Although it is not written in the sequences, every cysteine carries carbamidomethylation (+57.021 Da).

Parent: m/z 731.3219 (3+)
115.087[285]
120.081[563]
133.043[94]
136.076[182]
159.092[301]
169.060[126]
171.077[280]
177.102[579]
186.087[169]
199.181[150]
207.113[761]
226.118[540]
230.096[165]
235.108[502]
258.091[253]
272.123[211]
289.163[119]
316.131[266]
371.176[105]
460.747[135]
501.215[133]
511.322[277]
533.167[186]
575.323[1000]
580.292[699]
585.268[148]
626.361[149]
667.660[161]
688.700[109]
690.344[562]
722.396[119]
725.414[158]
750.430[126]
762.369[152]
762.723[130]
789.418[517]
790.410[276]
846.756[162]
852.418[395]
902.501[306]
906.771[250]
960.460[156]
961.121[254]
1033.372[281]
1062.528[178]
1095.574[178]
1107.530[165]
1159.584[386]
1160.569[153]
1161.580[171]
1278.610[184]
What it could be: {"GQWECDQEPCLVDPAM[Oxidation]IK": "90%"}
Formula: C92H142N24O32S3; Calculated mass: 2190.9384 Da; Backbone bonds with an ion: 8 of 17; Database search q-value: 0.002; Organism: Rattus norvegicus; Observed mass: 2190.944 Da; Stretches of unproven order: G1-Q2, W3-E4, C5-E8, P14-K18
Annotated peaks:
115.087[285] [unknown]
120.081[563] [unknown]
133.043[94] [Imm-C(cam)]
136.076[182] [unknown]
159.092[301] [Imm-W]
169.060[126] [b(2)-NH3]
171.077[280] [unknown]
177.102[579] [unknown]
186.087[169] [b(2)]
199.181[150] [unknown]
207.113[761] [unknown]
226.118[540] [unknown]
230.096[165] [unknown]
235.108[502] [unknown]
258.091[253] [unknown]
272.123[211] [unknown]
289.163[119] [unknown]
316.131[266] [int. PAM[Oxidation]]
371.176[105] [int. PCL]
460.747[135] [unknown]
501.215[133] [b(4)]
511.322[277] [y(5)-CH4SO]
533.167[186] [int. ECDQ]
575.323[1000] [y(5)]
580.292[699] [y(10)^2]
585.268[148] [int. PCLVD]
626.361[149] [unknown]
667.660[161] [unknown]
688.700[109] [unknown]
690.344[562] [y(6)]
722.396[119] [unknown]
725.414[158] [y(7)-CH4SO]
750.430[126] [unknown]
762.369[152] [unknown]
762.723[130] [unknown]
789.418[517] [y(7)]
790.410[276] [unknown]
846.756[162] [unknown]
852.418[395] [unknown]
902.501[306] [y(8)]
906.771[250] [unknown]
960.460[156] [unknown]
961.121[254] [unknown]
1033.372[281] [b(8)]
1062.528[178] [y(9)]
1095.574[178] [unknown]
1107.530[165] [unknown]
1159.584[386] [y(10)]
1160.569[153] [unknown]
1161.580[171] [unknown]
1278.610[184] [unknown]

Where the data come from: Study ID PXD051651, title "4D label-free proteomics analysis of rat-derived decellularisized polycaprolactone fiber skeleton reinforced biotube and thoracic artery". The sample under study is from Rattus norvegicus. Sample details: material: decellularized polycaprolactone fiber reinforced biotube. Proteins were proteolysed with trypsin. Spectra were recorded on Orbitrap Fusion using HCD fragmentation.